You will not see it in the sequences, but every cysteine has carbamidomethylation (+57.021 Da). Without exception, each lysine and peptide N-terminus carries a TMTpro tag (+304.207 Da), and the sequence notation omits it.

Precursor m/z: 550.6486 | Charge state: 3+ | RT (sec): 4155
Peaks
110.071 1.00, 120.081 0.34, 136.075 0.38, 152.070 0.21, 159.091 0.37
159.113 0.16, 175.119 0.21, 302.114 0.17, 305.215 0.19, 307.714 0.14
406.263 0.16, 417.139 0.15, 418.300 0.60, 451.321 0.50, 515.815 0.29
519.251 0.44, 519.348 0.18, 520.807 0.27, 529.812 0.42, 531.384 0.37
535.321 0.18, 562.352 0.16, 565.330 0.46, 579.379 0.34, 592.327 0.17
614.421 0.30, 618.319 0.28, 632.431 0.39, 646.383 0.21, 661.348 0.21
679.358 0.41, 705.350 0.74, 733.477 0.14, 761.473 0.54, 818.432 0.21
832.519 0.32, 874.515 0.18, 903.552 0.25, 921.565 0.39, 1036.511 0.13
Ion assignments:
mz,ion
175.119,y1 +R
519.251,y4 +SQE
618.319,y5 +V
705.350,y6 +S
818.432,y7 +L
418.300,b1 +L
531.384,b2 +I
632.431,b3 +T
761.473,b4 +E
832.519,b5 +A
614.421,b3-H2O
733.477,a4
305.215,intact tag
Call: LITEALSVSQER
Match confidence: 0.90
Lower-ranked matches: none in contention
Chemical formula: C65[13C]7H125N17[15N]2O24
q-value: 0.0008
Protein match: Histone H1t (H1-6, P22492)
Protein positions: 47-58
Organism: Homo sapiens
Precursor neutral mass: 1648.924 Da
Stretches of unproven order: S9-E11

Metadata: Sample origin: Homo sapiens. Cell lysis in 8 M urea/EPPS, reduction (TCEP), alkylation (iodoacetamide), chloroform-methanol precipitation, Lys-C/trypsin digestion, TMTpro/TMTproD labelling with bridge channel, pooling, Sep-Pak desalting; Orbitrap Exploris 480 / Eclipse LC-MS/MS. Conditions of this sample: material: cells. Proteins were subjected to digestion with trypsin. Ions fragmented via HCD.